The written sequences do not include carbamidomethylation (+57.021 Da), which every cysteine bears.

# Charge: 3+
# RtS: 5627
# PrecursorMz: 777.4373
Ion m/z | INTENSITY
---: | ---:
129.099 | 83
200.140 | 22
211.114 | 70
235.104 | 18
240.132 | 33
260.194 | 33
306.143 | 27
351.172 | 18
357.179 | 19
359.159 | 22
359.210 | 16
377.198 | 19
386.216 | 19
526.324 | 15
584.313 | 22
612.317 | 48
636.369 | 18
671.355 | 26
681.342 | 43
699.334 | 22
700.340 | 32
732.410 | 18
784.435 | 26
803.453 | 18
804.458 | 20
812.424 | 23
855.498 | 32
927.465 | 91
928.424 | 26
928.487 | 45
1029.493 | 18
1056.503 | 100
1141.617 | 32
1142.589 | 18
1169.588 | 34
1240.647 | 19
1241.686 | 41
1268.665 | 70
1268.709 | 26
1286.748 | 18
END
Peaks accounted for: 260.194 y2; 636.369 y6; 612.317 b6; 699.334 b7; 812.424 b8; 927.465 b9; 1056.503 b10; 1169.588 b11; 1268.665 b12; 681.342 b7-H2O; 671.355 a7; 784.435 a8
Top candidate: ARPSAESLDELVKQGISFAAKI (prob. 90%)
Elemental formula: C103H172N28O33
Precursor error: +11.1 ppm
Measured neutral mass: 2329.290 Da
Order not fixed by the main ion series: A1-E6, K13-I16, S17-A20, K21-I22

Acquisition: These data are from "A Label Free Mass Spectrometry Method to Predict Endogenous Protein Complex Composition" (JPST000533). Derived from Arabidopsis thaliana. The digesting enzyme was trypsin.